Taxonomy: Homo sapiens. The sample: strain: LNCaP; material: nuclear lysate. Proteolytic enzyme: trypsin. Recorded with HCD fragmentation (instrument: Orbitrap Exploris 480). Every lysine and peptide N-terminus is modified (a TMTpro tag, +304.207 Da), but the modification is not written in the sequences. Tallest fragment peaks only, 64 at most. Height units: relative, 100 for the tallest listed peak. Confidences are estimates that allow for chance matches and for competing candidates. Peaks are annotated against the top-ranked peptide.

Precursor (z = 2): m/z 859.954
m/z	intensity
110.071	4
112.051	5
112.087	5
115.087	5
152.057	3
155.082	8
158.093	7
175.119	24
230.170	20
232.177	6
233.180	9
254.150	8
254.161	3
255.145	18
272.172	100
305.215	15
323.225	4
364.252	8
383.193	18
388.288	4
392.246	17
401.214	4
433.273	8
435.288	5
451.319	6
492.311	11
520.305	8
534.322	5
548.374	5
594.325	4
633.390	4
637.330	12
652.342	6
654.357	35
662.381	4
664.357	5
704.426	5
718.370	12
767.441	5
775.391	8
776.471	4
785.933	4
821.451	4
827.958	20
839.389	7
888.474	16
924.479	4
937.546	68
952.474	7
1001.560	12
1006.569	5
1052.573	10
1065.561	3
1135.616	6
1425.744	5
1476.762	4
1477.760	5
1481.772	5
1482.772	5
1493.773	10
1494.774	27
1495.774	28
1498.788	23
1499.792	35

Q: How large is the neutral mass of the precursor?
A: Take the m/z, subtract 1.00728, multiply what remains by 2, and you get 1717.893 Da.

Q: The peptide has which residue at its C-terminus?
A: R, that is, arginine.

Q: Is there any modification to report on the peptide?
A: Yes, the following: oxidation on M3.

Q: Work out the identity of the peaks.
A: 175.119 [y1], 272.172 [y2], 401.214 [y3], 654.357 [y6], 767.441 [y7], 937.546 [y9], 1052.573 [y10], 392.246 [b1], 520.305 [b2], 839.389 [b5], 952.474 [b6], 1065.561 [b7], 158.093 [y1-NH3], 254.161 [y2-H2O], 255.145 [y2-NH3], 637.330 [y6-NH3], 1135.616 [y11-CH4SO], 718.370 [b4-CH4SO], 775.391 [b5-CH4SO], 888.474 [b6-CH4SO], 1001.560 [b7-CH4SO], 364.252 [a1], 492.311 [a2], 924.479 [a6], 827.958 [precursor-CH4SO^2], 155.082 [internal PG], 254.150 [internal PGV], 383.193 [internal PGVE], 112.087 [R-NH3 immonium], 305.215 [whole tag]

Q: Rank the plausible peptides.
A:
  SQM[+15.9949]DGLIPGVEPR (confidence 0.99)